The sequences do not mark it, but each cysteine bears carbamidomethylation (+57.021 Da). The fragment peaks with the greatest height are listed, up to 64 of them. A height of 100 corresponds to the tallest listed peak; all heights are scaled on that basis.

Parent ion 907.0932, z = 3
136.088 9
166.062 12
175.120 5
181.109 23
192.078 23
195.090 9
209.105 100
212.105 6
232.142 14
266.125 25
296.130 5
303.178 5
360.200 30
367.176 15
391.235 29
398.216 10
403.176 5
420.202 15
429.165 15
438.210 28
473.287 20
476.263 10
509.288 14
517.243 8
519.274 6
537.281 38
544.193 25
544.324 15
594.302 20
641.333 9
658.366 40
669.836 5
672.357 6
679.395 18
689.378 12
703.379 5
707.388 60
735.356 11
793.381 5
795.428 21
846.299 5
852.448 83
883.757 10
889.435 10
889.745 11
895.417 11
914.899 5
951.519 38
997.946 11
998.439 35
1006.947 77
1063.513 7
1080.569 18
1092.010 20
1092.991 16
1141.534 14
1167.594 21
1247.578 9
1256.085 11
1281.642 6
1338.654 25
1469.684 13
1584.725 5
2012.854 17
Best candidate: AHGTAVGLPSEDDMGNSEVGHNALGAGR [secure, 99%]
Mods: none
Formula: C110H175N37O42S
Monoisotopic mass: 2718.2416 Da
Cleavages seen: 24 of 27
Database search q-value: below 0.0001
Observed mass: 2718.258 Da
Fragment annotation: 175.120: y1, 181.109: a2, 195.090: internal-HG, 209.105: b2, 232.142: y2, 266.125: b3, 303.178: y3, 360.200: y4, 367.176: b4, 398.216: y8^2, 420.202: b5-H2O, 429.165: internal-PSED, 438.210: b5, 473.287: y5, 476.263: y10^2, 509.288: a6, 519.274: b6-H2O, 537.281: b6, 544.193: internal-PSEDD, 544.324: y6, 594.302: b7, 641.333: y7-NH3, 658.366: y7, 669.836: y14^2, 679.395: a8, 689.378: b8-H2O, 707.388: b8, 735.356: y15^2, 795.428: y8, 852.448: y9, 914.899: y18^2, 951.519: y10, 997.946: y20-H2O^2, 998.439: y20-NH3^2, 1006.947: y20^2, 1080.569: y11, 1092.010: y22^2, 1141.534: y23^2, 1167.594: y12, 1247.578: y26-NH3^2, 1256.085: y26^2, 1281.642: y13, 1338.654: y14, 1469.684: y15, 1584.725: y16

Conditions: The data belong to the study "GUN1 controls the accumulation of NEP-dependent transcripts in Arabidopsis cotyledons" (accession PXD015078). Organism: Arabidopsis thaliana. Recorded for this sample: strain: Col-0; genotype: wild type; material: seedlings (cotyledons); treatment: lincomycin; time: 6 days after sowing; extract: soluble protein fraction. Enzyme: trypsin. Acquisition was done on Q Exactive.